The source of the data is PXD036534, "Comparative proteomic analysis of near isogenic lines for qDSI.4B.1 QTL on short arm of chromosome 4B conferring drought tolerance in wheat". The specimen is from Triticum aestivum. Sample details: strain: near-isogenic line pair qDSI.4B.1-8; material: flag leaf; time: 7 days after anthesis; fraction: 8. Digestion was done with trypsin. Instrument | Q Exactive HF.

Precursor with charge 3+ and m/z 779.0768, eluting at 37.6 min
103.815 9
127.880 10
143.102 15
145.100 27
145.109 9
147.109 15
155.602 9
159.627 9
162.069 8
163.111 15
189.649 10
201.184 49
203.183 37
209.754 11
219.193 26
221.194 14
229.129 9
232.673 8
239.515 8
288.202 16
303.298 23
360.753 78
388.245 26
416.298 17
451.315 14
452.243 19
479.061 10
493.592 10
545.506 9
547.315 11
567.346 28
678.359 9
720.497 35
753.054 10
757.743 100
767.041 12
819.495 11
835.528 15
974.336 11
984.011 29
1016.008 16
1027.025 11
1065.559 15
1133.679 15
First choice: [+304.2054]-M[+15.9949]SAMSSATDNAIDLRK[+304.2054]
Chance of being right: 85%
Other contenders: anything else [15%]
PTMs: an iTRAQ 8-plex tag on the N-terminus, oxidation on M1 and an iTRAQ 8-plex tag on K16
Chemical formula: C82[13C]14H167N27[15N]2O33S2
Theoretical neutral mass: 2334.2133 Da
Precursor mass error: -2.0 ppm
Backbone bonds with an ion: 5 of 15
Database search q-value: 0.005
Order not fixed by the main ion series: S2-D9, N10-I12, L14-R15
Peak labels:
757.74  prec-CH4SO+++
360.75  y3++
720.50  y3
567.35  y7++
452.24  b1
835.53  y4
1133.68  y7
451.32  y1